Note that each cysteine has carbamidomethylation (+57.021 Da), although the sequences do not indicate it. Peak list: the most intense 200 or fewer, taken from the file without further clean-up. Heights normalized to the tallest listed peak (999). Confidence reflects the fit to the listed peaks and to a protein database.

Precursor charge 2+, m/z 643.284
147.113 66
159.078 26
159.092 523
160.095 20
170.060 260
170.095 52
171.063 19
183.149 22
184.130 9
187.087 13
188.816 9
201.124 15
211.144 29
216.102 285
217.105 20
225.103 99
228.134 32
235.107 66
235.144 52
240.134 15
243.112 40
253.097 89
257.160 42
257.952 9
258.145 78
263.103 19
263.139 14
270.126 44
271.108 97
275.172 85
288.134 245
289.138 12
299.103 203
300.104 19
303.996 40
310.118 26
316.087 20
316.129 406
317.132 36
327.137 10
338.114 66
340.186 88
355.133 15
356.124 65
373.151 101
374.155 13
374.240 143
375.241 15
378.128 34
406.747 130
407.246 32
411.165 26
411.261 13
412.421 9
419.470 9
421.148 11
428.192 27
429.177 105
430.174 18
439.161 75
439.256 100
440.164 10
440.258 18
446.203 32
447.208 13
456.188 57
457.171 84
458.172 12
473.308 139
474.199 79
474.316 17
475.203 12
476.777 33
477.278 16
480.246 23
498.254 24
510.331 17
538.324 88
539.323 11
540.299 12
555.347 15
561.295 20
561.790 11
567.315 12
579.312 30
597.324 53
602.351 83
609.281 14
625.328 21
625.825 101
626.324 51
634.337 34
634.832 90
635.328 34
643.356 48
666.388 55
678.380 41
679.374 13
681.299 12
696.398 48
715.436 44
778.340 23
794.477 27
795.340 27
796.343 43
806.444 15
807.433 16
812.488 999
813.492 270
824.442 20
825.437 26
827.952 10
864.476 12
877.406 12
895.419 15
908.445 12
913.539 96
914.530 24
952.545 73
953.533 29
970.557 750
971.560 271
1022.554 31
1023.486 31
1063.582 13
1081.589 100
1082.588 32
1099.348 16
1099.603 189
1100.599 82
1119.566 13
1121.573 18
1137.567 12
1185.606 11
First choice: DFDINEEEFK 0.90
Mods: none | Calculated mass: 1284.5510 Da | Intensity explained: 3% | Backbone bonds with an ion: 5 of 9 | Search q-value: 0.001 | Protein match: Mitochondrial import inner membrane translocase subunit Tim29 (timm29, Q5PNM7) | Position in protein: 184-193 | Species: Danio rerio | Precursor neutral mass: 1284.553 Da | Order not fixed by the main ion series: D1-F2, E6-F9
Matched peaks:
* 235.107 = a2
* 147.113 = y1
* 378.128 = b3
* 446.203 = y7-17^2
* 795.340 = y6
* 778.340 = y6-17
* 263.103 = b2
* 908.445 = y7
* 681.299 = y5
Looks chimeric with: WEGTPLEVVQK (2+), giving y2 275.172, b2 316.129, b3 373.151, y3 374.240, y4 473.308, b4 474.199, y5 602.351, y6 715.436, y7 812.488, y9 970.557, y10 1099.603

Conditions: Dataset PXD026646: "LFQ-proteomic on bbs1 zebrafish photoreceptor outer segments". Sample species: Danio rerio. Outer segments isolated from dissected retinae, sucrose gradient enrichment, iST kit digestion (trypsin), iRT spike-in; nanoLC C18 (M-Class) on Q Exactive HF-X, DDA top20 HCD, label-free quantification. Experimental condition: material: photoreceptor outer segments (retina); genotype: bbs1 knockout; time: adult, 5 months; extract: sucrose gradient enriched outer segments. The protease here was trypsin. The fragmentation method was HCD.